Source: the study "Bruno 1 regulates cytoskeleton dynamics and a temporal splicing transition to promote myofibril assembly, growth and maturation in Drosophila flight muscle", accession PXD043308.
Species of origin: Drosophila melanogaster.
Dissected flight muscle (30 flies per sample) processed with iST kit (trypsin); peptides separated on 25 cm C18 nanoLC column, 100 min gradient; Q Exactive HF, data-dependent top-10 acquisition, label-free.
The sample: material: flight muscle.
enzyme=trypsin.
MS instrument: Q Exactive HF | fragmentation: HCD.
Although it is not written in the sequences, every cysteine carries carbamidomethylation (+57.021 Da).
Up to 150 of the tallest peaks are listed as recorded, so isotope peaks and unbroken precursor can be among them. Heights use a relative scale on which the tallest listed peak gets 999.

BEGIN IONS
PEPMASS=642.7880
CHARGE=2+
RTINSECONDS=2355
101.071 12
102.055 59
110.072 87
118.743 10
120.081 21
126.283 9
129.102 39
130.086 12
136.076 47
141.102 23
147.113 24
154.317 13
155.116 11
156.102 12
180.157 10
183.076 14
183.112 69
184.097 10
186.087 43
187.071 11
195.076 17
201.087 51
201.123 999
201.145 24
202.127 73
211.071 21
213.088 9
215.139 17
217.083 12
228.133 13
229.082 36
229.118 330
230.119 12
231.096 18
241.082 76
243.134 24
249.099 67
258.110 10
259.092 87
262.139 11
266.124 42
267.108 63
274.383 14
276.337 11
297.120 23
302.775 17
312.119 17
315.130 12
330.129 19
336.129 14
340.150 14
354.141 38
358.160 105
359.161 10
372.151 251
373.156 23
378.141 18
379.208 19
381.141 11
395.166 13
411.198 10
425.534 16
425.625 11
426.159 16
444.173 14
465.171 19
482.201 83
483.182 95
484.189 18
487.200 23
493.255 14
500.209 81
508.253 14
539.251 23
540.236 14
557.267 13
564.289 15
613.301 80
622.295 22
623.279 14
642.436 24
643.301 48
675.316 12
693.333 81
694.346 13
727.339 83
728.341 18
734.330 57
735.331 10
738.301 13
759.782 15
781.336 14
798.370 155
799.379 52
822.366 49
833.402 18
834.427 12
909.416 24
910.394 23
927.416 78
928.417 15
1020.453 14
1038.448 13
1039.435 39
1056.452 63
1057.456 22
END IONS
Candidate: DLEEANIQHES
Est. probability: 0.99
Other candidates: none
PTMs: none
Precursor mass error: -1.2 ppm
Cleavages seen: 7 of 10
Precursor neutral mass: 1283.561 Da
Residues the ladder does not order: D1-L2, H9-S11
Peak assignments:
101.071,immonium Q
102.055,immonium E
110.072,immonium H
183.076,internal EA-18
186.087,internal AN
201.087,internal EA
201.123,a(2)
202.127,a(2) 13C
215.139,internal LE-28
217.083,y(2)-18
228.133,internal NI
229.118,b(2)
230.119,b(2) 13C
231.096,internal EE-28
241.082,internal EE-18
243.134,internal LE
249.099,internal HE-18
259.092,internal EE
266.124,internal QH
267.108,internal HE
297.120,internal EAN-18
312.119,internal EEA-18
315.130,internal EAN
330.129,internal EEA
340.150,b(3)-18
354.141,y(3)-18
358.160,b(3)
359.161,b(3) 13C
372.151,y(3)
373.156,y(3) 13C
379.208,internal IQH
395.166,internal QHE
444.173,internal EEAN
482.201,y(4)-18
483.182,y(4)-17
484.189,y(4)-17 13C
487.200,b(4)
500.209,y(4)
508.253,internal IQHE
540.236,b(5)-18
613.301,y(5)
727.339,y(6)
728.341,y(6) 13C
781.336,y(7)-17
798.370,y(7)
799.379,y(7) 13C
909.416,y(8)-18
910.394,y(8)-17
927.416,y(8)
928.417,y(8) 13C
1038.448,y(9)-18
1039.435,y(9)-17
1056.452,y(9)
1057.456,y(9) 13C